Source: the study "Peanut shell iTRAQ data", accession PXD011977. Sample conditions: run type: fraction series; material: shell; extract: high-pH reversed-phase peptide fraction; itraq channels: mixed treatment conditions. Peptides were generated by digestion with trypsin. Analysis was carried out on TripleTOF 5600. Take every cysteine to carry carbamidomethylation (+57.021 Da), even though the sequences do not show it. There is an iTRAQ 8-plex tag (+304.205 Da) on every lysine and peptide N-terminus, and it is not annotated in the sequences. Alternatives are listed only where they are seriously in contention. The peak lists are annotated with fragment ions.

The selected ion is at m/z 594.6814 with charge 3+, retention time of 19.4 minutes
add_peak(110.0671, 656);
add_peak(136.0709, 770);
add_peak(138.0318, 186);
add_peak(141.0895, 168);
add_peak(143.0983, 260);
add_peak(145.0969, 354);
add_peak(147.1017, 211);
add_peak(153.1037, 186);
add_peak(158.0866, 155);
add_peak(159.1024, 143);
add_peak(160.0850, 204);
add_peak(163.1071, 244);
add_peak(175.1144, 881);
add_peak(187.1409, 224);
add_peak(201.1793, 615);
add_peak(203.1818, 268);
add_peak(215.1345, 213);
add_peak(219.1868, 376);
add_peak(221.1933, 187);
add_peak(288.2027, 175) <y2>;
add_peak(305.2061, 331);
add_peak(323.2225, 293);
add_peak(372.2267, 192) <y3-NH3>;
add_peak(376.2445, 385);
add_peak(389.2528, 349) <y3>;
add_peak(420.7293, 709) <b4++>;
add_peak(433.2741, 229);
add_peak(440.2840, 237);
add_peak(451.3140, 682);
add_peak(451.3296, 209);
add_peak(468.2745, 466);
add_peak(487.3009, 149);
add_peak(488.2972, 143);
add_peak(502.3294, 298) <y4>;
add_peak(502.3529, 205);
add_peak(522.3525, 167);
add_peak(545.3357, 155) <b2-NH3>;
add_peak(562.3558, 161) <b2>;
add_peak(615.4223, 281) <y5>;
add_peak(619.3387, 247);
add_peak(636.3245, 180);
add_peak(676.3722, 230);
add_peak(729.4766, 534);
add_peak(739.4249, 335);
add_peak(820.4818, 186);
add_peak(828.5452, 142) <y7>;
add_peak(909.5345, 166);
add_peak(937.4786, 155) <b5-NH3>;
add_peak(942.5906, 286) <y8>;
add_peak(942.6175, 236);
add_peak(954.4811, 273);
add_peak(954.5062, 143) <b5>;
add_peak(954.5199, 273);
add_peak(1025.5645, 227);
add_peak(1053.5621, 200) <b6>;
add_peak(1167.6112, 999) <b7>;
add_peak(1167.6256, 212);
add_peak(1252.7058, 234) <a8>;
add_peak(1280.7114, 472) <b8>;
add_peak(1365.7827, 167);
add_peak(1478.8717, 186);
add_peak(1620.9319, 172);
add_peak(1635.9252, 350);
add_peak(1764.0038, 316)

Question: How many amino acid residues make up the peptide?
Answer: 12 residues long.

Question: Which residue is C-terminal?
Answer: That is arginine (R).

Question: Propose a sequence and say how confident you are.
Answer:
  TRYDNVNLITIR, probability 0.99

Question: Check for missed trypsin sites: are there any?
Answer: It contains 1, located after R2.

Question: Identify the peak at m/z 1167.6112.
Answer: You are looking at b7 at m/z 1167.6112, which corresponds to the first 7 residues (TRYDNVN), charge 1+.